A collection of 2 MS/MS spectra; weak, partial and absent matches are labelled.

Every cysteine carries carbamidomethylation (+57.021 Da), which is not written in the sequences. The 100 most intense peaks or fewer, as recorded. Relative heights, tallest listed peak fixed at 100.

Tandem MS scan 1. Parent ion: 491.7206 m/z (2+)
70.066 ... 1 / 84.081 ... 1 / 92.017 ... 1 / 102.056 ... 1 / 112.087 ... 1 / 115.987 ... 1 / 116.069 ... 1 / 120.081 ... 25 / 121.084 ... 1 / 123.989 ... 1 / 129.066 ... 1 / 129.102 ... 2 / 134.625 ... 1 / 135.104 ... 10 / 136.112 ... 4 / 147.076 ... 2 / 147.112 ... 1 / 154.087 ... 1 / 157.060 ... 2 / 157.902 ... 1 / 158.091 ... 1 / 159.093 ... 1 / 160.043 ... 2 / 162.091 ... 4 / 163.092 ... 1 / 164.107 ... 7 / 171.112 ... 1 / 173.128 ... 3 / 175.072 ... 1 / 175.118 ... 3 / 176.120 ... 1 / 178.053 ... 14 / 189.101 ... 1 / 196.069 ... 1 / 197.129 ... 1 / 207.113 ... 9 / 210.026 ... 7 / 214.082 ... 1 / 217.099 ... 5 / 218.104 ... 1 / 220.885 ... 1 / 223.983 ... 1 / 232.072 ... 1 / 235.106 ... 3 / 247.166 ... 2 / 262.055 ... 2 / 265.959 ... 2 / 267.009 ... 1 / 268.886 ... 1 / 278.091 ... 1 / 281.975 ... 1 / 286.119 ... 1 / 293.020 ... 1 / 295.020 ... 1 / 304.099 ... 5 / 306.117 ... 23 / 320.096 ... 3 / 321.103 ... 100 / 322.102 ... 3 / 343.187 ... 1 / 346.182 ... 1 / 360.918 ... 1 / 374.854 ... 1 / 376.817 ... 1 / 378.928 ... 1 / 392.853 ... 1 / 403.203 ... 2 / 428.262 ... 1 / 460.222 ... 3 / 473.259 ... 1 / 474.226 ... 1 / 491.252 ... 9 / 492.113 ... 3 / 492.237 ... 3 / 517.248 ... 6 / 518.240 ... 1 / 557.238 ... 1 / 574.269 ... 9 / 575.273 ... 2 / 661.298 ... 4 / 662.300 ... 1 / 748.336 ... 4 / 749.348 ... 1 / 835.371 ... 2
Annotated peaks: 112.09 = immonium R-NH3 | 120.08 = immonium F | 121.08 = immonium F isotope | 158.09 = y1-NH3 | 175.12 = y1 | 176.12 = y1 isotope | 207.11 = a2 | 217.10 = b2-H2O | 218.10 = b2-H2O isotope | 235.11 = b2 | 346.18 = y4 | 403.20 = y5 | 460.22 = y6 | 517.25 = y7 | 557.24 = y8-NH3 | 574.27 = y8 | 575.27 = y8 isotope | 661.30 = y9 | 662.30 = y9 isotope | 748.34 = y10 | 835.37 = y11
Proposed peptide: FSSSGGGGGGGR
Estimated confidence: 0.99
Modifications: none; Protein's organism: Homo sapiens

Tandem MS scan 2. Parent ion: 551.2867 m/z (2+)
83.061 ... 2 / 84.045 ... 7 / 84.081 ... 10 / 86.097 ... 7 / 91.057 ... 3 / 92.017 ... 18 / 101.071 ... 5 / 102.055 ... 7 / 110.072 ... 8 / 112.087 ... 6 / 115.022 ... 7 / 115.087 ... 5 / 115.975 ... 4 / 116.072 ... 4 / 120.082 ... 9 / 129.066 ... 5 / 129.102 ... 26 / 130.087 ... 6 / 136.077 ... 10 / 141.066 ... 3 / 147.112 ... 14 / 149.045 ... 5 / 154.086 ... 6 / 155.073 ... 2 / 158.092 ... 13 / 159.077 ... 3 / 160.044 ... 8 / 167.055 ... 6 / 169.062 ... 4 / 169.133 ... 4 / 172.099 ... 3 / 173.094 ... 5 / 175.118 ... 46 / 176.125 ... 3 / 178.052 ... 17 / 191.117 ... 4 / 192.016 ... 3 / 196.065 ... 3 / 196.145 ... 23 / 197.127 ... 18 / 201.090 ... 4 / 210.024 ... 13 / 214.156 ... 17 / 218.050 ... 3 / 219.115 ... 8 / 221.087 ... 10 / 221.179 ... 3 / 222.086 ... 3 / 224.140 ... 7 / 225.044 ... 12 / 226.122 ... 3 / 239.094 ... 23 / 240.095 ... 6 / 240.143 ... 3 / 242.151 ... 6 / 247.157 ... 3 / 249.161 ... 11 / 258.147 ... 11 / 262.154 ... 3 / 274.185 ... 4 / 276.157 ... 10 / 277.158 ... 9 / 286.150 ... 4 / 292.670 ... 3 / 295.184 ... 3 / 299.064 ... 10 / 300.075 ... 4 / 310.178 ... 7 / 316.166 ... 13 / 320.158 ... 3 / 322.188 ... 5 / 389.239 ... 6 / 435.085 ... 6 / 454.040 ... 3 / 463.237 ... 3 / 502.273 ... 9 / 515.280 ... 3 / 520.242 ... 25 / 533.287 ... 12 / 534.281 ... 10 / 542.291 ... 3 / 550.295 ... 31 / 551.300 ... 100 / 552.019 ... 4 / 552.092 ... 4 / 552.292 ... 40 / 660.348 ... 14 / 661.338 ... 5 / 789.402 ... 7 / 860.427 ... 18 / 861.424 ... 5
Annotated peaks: 84.05 = immonium E-H2O | 86.10 = immonium L/I | 101.07 = a1 | 102.06 = immonium E | 112.09 = immonium R-NH3 | 158.09 = y1-NH3 | 175.12 = y1 | 214.16 = a2 | 224.14 = b2-H2O | 242.15 = b2 | 286.15 = y2-NH3 | 295.18 = b3-H2O | 502.27 = y4 | 542.29 = prec-H2O(2+) | 660.35 = y6 | 789.40 = y7 | 860.43 = y8 | 861.42 = y8 isotope
Proposed peptide: QLAEGTAQQR
Estimated confidence: 0.55

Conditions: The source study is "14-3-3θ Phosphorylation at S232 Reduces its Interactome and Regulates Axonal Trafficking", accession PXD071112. Organism(s): Mus musculus. Digestion of the proteins employed trypsin. Mass spectrometer: LTQ Orbitrap Velos. Fragmentation method: HCD.